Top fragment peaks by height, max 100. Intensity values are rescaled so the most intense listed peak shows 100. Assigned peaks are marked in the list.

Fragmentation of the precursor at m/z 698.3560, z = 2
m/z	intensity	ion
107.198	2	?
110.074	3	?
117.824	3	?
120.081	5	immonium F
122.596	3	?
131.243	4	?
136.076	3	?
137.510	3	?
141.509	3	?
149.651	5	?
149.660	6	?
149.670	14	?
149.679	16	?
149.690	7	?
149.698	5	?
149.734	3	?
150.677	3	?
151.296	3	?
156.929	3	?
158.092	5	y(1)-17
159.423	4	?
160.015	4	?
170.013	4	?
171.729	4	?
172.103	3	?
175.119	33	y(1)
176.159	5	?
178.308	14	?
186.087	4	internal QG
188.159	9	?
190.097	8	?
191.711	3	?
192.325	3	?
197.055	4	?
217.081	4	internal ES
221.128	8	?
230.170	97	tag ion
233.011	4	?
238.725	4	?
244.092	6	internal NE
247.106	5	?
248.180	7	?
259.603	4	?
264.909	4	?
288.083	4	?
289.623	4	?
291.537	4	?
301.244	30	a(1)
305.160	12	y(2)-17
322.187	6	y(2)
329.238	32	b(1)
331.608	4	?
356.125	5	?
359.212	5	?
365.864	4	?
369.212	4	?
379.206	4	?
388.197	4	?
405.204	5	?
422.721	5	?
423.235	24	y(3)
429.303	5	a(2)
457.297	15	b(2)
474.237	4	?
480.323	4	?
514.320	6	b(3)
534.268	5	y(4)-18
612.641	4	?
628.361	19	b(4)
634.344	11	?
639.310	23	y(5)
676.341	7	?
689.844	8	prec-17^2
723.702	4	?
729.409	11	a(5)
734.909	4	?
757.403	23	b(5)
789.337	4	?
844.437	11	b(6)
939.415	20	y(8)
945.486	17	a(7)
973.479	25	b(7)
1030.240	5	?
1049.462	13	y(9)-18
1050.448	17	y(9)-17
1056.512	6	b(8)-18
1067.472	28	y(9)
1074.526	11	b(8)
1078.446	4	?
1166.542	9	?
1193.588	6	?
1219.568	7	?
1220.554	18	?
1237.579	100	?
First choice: (tmt)-VQGNESETFR
Confidence in the match: secure
Modifications: a TMT 6/10/11-plex tag on the N-terminus
Precursor mass error: -1.3 ppm
Share of listed intensity explained: 54%
Bond coverage: 9 of 9
From protein: Villin-1 (Vil1, Q62468)
Position in protein: 99-108
Measured neutral mass: 1394.697 Da
Termini: one end was not made by the enzyme
Residues the ladder does not order: none

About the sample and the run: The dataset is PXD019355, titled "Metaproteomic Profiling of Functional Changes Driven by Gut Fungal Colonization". This one is from Mus musculus. Jejunal tissue lysed by bead-beating, trypsin digested, TMT 6-plex labelled, C18 nanoLC 120 min gradient, Orbitrap Fusion Lumos with MS2 and MS3 (SPS) acquisition. Sample details: material: jejunal tissue. The proteins underwent trypsin digestion. Instrument: Orbitrap Fusion Lumos (fragmentation by HCD).